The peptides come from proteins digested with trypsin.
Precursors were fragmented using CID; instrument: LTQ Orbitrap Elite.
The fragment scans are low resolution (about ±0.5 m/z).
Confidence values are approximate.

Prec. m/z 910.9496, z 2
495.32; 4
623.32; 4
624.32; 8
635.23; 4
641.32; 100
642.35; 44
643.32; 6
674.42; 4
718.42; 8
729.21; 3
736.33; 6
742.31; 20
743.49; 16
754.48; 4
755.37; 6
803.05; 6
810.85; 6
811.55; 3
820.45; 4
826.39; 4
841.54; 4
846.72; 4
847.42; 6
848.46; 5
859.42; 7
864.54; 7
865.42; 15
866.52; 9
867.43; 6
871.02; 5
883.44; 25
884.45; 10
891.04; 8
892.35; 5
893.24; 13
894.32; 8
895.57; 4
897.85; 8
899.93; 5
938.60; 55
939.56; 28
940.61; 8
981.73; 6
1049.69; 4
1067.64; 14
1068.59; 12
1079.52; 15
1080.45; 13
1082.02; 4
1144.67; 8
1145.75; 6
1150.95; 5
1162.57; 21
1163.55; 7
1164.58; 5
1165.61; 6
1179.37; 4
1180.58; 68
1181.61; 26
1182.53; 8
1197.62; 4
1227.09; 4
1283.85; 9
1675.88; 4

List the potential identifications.
SLYSSSEEPVTPPSNVK (confidence 0.99)

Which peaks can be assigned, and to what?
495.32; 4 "none"
623.32; 4 "y6-H2O"
624.32; 8 "y6-NH3"
635.23; 4 "none"
641.32; 100 "y6"
642.35; 44 "y6 iso1"
643.32; 6 "none"
674.42; 4 "none"
718.42; 8 "none"
729.21; 3 "none"
736.33; 6 "b7-H2O"
742.31; 20 "y7"
743.49; 16 "none"
754.48; 4 "b7"
755.37; 6 "none"
803.05; 6 "none"
810.85; 6 "y15++"
811.55; 3 "none"
820.45; 4 "none"
826.39; 4 "none"
841.54; 4 "y8"
846.72; 4 "none"
847.42; 6 "none"
848.46; 5 "none"
859.42; 7 "none"
864.54; 7 "none"
865.42; 15 "b8-H2O"
866.52; 9 "b8-H2O iso1"
867.43; 6 "none"
871.02; 5 "none"
883.44; 25 "b8"
884.45; 10 "b8 iso1"
891.04; 8 "none"
892.35; 5 "none"
893.24; 13 "none"
894.32; 8 "none"
895.57; 4 "none"
897.85; 8 "none"
899.93; 5 "none"
938.60; 55 "y9"
939.56; 28 "y9 iso1"
940.61; 8 "none"
981.73; 6 "none"
1049.69; 4 "y10-H2O"
1067.64; 14 "y10"
1068.59; 12 "none"
1079.52; 15 "b10"
1080.45; 13 "none"
1082.02; 4 "none"
1144.67; 8 "none"
1145.75; 6 "none"
1150.95; 5 "none"
1162.57; 21 "b11-H2O"
1163.55; 7 "b11-H2O iso1"
1164.58; 5 "none"
1165.61; 6 "none"
1179.37; 4 "none"
1180.58; 68 "b11"
1181.61; 26 "b11 iso1"
1182.53; 8 "none"
1197.62; 4 "none"
1227.09; 4 "none"
1283.85; 9 "y12"
1675.88; 4 "none"